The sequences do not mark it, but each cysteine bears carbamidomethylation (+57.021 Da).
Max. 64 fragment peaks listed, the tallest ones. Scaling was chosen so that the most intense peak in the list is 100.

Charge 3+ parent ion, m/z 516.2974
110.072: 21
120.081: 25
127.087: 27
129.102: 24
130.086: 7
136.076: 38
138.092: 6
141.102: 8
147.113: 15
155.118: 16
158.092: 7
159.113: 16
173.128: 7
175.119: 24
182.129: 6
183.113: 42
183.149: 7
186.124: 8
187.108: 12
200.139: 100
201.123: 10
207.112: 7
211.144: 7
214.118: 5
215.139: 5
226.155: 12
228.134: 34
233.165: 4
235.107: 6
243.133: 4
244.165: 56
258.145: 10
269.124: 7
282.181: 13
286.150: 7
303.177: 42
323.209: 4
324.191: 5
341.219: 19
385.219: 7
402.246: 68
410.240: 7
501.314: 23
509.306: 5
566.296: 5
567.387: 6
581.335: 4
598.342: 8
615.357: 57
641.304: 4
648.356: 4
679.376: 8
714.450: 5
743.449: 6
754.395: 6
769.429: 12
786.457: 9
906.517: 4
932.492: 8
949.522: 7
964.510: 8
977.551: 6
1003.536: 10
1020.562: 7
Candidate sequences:
#1 NLLSVAYK(carb)NVVGAR	0.99
Formula: C68H115N21O20; Theoretical neutral mass: 1545.8627 Da; Observed mass: 1545.870 Da; Order not shown by the fragments: N1-L2, S4-V5, G12-A13
Peak assignments: 136.076 Imm-Y, 158.092 y1-NH3, 159.113 internal SV-CO, 173.128 internal LS-CO, 175.119 y1, 183.113 internal LS-H2O, 186.124 internal NV-CO, 187.108 internal SV, 200.139 a2, 201.123 internal LS, 207.112 internal AY-CO, 214.118 internal NV, 228.134 b2, 235.107 internal AY, 258.145 internal SVA, 286.150 y3-NH3, 303.177 y3, 323.209 b3-H2O, 324.191 b3-NH3, 341.219 b3, 385.219 y4-NH3, 402.246 y4, 410.240 b4-H2O, 501.314 y5, 509.306 b5-H2O, 581.335 b6-NH3, 615.357 y6, 769.429 y7-NH3, 786.457 y7, 932.492 y8-NH3, 949.522 y8, 1003.536 y9-NH3, 1020.562 y9

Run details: Source organism: Homo sapiens. Recorded for this sample: material: cell line; strain: JHOS4. Peptides were produced with trypsin as the protease. Fragmentation mode: HCD.